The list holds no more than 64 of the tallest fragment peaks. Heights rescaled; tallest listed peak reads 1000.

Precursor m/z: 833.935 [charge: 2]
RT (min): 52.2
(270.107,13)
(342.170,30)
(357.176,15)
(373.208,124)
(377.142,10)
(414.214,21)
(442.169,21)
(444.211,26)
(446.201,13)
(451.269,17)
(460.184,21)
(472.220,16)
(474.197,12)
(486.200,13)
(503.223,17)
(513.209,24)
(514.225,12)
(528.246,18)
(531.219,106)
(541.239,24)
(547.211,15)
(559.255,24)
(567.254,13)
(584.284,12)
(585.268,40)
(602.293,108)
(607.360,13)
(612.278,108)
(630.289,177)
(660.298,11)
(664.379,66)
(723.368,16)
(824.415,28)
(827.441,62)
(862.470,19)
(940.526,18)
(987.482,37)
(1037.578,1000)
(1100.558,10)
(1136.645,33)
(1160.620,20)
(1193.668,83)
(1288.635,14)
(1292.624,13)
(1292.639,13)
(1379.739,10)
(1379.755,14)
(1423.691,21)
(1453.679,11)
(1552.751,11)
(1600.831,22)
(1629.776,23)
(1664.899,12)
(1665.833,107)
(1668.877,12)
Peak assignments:
451.269 → y3 +LYR
607.360 → y5 +GV
664.379 → y6 +G
827.441 → y7 +Y
940.526 → y8 +I
1037.578 → y9 +P
1136.645 → y10 +V
1193.668 → y11 +G
1379.739 → y12 +W
474.197 → b4
531.219 → b5 +G
630.289 → b6 +V
270.107 → b3-H2O
513.209 → b5-H2O
612.278 → b6-H2O
446.201 → a4
503.223 → a5
602.293 → a6
460.184 → int SEWG
472.220 → int EWGV
Likeliest peptide: ASEWGVPIYGGVLYR, probability 0.99
Theoretical neutral mass: 1665.8515 Da; Share of listed intensity explained: 70%; Cleavages seen: 9 of 14; Residues whose order the peaks leave open: A1-E3, G11-V12, L13-R15

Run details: The material is from Chryseobacterium nematophagum. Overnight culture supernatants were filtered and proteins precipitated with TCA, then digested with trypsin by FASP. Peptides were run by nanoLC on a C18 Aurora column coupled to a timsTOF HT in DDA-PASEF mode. Recorded for this sample: material: culture supernatant (secreted proteins); time: overnight culture; extract: TCA precipitation. Digestion: trypsin. Data acquired on timsTOF HT.